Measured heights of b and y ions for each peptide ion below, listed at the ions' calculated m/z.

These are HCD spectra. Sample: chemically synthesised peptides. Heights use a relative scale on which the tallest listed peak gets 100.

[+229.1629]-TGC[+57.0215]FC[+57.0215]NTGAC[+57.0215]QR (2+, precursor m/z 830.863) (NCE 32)
175.119; 70.0 [y1]
303.178; 19.0 [y2]
331.218; 55.0 [b1]
388.239; 24.0 [b2]
463.208; 20.0 [y3]
534.245; 8.0 [y4]
548.270; 40.0 [b3]
591.267; 44.0 [y5]
692.314; 21.0 [y6]
695.338; 32.0 [b4]
806.357; 33.0 [y7]
855.369; 37.0 [b5]
966.388; 37.0 [y8]
969.412; 36.0 [b6]
1070.460; 38.0 [b7]
1113.456; 46.0 [y9]
1127.481; 38.0 [b8]
1198.518; 78.0 [b9]
1273.487; 28.0 [y10]
1330.509; 100.0 [y11]
1358.549; 35.0 [b10]
1486.607; 44.0 [b11]

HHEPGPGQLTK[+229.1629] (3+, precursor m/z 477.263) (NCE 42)
251.114; 4.0 [b4 2+]
275.125; 36.0 [b2]
279.625; 3.0 [b5 2+]
328.151; 4.0 [b6 2+]
356.662; 5.0 [b7 2+]
376.276; 39.0 [y1]
404.168; 15.0 [b3]
477.323; 100.0 [y2]
558.242; 26.0 [b5]
590.407; 17.0 [y3]
712.316; 5.0 [b7]
775.488; 5.0 [y5]
840.375; 3.0 [b8]

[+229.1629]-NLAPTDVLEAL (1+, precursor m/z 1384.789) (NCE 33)
344.213; 26.0 [b1]
457.297; 54.0 [b2]
528.334; 100.0 [b3]
625.387; 2.0 [b4]
726.435; 4.0 [b5]
841.462; 64.0 [b6]
857.461; 5.0 [y8]
928.499; 1.0 [y9]
940.530; 23.0 [b7]
1053.614; 15.0 [b8]
1182.657; 18.0 [b9]
1253.694; 10.0 [b10]

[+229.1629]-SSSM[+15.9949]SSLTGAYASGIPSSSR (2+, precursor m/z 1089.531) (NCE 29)
175.119; 16.0 [y1]
262.151; 6.0 [y2]
317.202; 19.0 [b1]
349.183; 6.0 [y3]
404.234; 14.0 [b2]
436.215; 4.0 [y4]
491.266; 15.0 [b3]
533.268; 100.0 [y5]
638.302; 10.0 [b4]
646.352; 4.0 [y6]
703.373; 16.0 [y7]
725.334; 5.0 [b5]
790.405; 24.0 [y8]
812.366; 8.0 [b6]
861.442; 35.0 [y9]
925.450; 14.0 [b7]
1024.506; 23.0 [y10]
1026.497; 18.0 [b8]
1083.519; 7.0 [b9]
1095.543; 5.0 [y11]
1152.564; 40.0 [y12]
1154.556; 18.0 [b10]
1253.612; 52.0 [y13]
1317.619; 8.0 [b11]
1366.696; 23.0 [y14]
1388.656; 8.0 [b12]
1453.728; 22.0 [y15]
1475.689; 6.0 [b13]
1532.710; 11.0 [b14]
1540.760; 16.0 [y16]
1645.794; 27.0 [b15]

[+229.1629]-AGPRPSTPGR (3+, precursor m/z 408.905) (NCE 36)
165.100; 3.0 [y3 2+]
175.119; 48.0 [y1]
301.207; 30.0 [b1]
306.195; 59.0 [b4 2+]
307.666; 10.0 [y6 2+]
329.193; 44.0 [y3]
354.721; 3.0 [b5 2+]
358.229; 100.0 [b2]
398.237; 8.0 [b6 2+]
430.241; 15.0 [y4]
448.761; 36.0 [b7 2+]
462.754; 16.0 [y9 2+]
517.273; 34.0 [y5]
525.798; 27.0 [b9 2+]
614.326; 97.0 [y6]

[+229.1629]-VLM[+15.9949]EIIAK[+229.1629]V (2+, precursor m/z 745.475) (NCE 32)
329.239; 100.0 [b1]
442.323; 54.0 [b2]
475.344; 31.0 [y2]
546.381; 49.0 [y3]
589.358; 12.0 [b3]
659.465; 48.0 [y4]
686.936; 65.0 [b8 2+]
718.401; 22.0 [b4]
772.549; 22.0 [y5]
831.485; 17.0 [b5]
901.592; 28.0 [y6]
944.569; 16.0 [b6]
1015.606; 12.0 [b7]
1048.627; 12.0 [y7]
1161.711; 26.0 [y8]

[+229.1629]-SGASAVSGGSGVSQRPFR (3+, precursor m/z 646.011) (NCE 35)
175.119; 33.3 [y1]
419.240; 44.4 [y3]
445.261; 11.1 [b3]
532.293; 33.3 [b4]
575.341; 11.1 [y4]
603.330; 100.0 [b5]
617.818; 11.1 [y12 2+]
702.398; 44.4 [b6]
703.400; 11.1 [y5]
759.397; 22.2 [b15 2+]
789.430; 11.1 [b7]
790.432; 11.1 [y6]
810.416; 22.2 [y17 2+]
881.458; 33.3 [b17 2+]
903.473; 11.1 [b9]
1047.527; 11.1 [b11]

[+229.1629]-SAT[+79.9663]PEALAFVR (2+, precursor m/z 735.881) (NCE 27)
175.119; 9.0 [y1]
274.187; 2.0 [y2]
317.202; 4.0 [b1]
388.239; 5.0 [b2]
421.256; 2.0 [y3]
492.293; 3.0 [y4]
569.253; 23.0 [b3]
605.377; 2.0 [y5]
676.414; 11.0 [y6]
795.349; 4.0 [b5]
866.386; 3.0 [b6]
902.509; 100.0 [y8]
979.470; 2.0 [b7]
1050.507; 2.0 [b8]
1197.575; 1.0 [b9]
1296.644; 2.0 [b10]

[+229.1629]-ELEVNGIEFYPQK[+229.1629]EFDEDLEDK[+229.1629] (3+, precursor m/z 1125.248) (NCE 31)
359.213; 24.0 [b1]
376.276; 88.0 [y1]
472.297; 15.0 [b2]
491.303; 15.0 [y2]
601.339; 36.0 [b3]
620.345; 6.0 [y3]
700.408; 31.0 [b4]
733.429; 41.0 [y4]
848.456; 14.0 [y5]
863.451; 12.0 [y10 2+]
871.472; 23.0 [b6]
976.007; 100.0 [y12 2+]
977.499; 43.0 [y6]
984.556; 20.0 [b7]
1003.554; 16.0 [b13 2+]
1057.538; 33.0 [y13 2+]
1068.075; 24.0 [b14 2+]
1113.599; 36.0 [b8]
1131.073; 27.0 [y14 2+]
1141.609; 10.0 [b15 2+]
1195.594; 28.0 [y15 2+]
1199.123; 53.0 [b16 2+]
1239.594; 15.0 [y8]
1252.136; 6.0 [y16 2+]
1260.667; 28.0 [b9]
1263.644; 9.0 [b17 2+]
1280.647; 29.0 [y17 2+]
1321.157; 51.0 [b18 2+]
1337.668; 25.0 [y18 2+]
1368.637; 10.0 [y9]
1387.202; 17.0 [y19 2+]
1423.731; 30.0 [b10]
1442.221; 8.0 [b20 2+]
1451.724; 9.0 [y20 2+]
1499.734; 32.0 [b21 2+]
1508.266; 11.0 [y21 2+]

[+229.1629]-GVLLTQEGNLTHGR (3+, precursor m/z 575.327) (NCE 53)
175.119; 13.0 [y1]
185.103; 3.0 [y3 2+]
232.140; 13.0 [y2]
287.192; 41.0 [b1]
369.199; 10.0 [y3]
386.260; 100.0 [b2]
470.247; 9.0 [y4]
499.344; 76.0 [b3]
583.331; 3.0 [y5]
612.428; 17.0 [b4]
697.374; 1.0 [y6]
713.476; 2.0 [b5]
754.395; 4.0 [y7]
883.438; 2.0 [y8]

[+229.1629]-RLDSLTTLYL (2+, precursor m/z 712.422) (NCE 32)
132.102; 3.0 [y1]
295.165; 41.0 [y2]
386.271; 2.0 [b1]
407.753; 4.0 [b5 2+]
408.249; 3.0 [y3]
458.277; 12.0 [b6 2+]
508.801; 69.0 [b7 2+]
509.297; 32.0 [y4]
565.343; 100.0 [b8 2+]
614.382; 11.0 [b3]
646.874; 47.0 [b9 2+]
701.414; 1.0 [b4]
814.498; 3.0 [b5]
915.546; 5.0 [b6]
1016.594; 17.0 [b7]
1129.678; 24.0 [b8]
1292.741; 2.0 [b9]

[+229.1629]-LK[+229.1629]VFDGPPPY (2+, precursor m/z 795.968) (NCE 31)
182.081; 2.0 [y1]
279.134; 7.0 [y2]
343.254; 2.0 [b1]
376.187; 34.0 [y3]
473.239; 12.0 [y4]
530.261; 7.0 [y5]
531.342; 47.0 [b5 2+]
559.852; 48.0 [b6 2+]
608.379; 100.0 [b7 2+]
656.905; 18.0 [b8 2+]
700.512; 6.0 [b2]
705.431; 16.0 [b9 2+]
799.581; 5.0 [b3]
946.649; 5.0 [b4]
1061.676; 35.0 [b5]
1118.697; 30.0 [b6]
1215.750; 12.0 [b7]
1248.683; 2.0 [y9]

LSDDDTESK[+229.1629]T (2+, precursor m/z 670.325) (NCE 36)
120.066; 12.0 [y1]
201.123; 29.0 [b2]
477.323; 36.0 [y2]
564.355; 100.0 [y3]
693.398; 70.0 [y4]
794.446; 54.0 [y5]
909.473; 48.0 [y6]
1024.500; 21.0 [y7]
1139.526; 39.0 [y8]
1226.559; 45.0 [y9]

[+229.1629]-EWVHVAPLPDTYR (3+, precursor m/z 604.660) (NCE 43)
175.119; 24.0 [y1]
326.158; 3.0 [y5 2+]
338.182; 6.0 [y2]
359.213; 49.0 [b1]
391.213; 43.0 [b4 2+]
439.230; 42.0 [y3]
440.748; 4.0 [b5 2+]
545.292; 79.0 [b2]
554.257; 4.0 [y4]
644.361; 100.0 [b3]
651.310; 23.0 [y5]
764.394; 3.0 [y6]
781.419; 9.0 [b4]
861.446; 20.0 [y7]
880.488; 1.0 [b5]
932.484; 10.0 [y8]
1031.552; 3.0 [y9]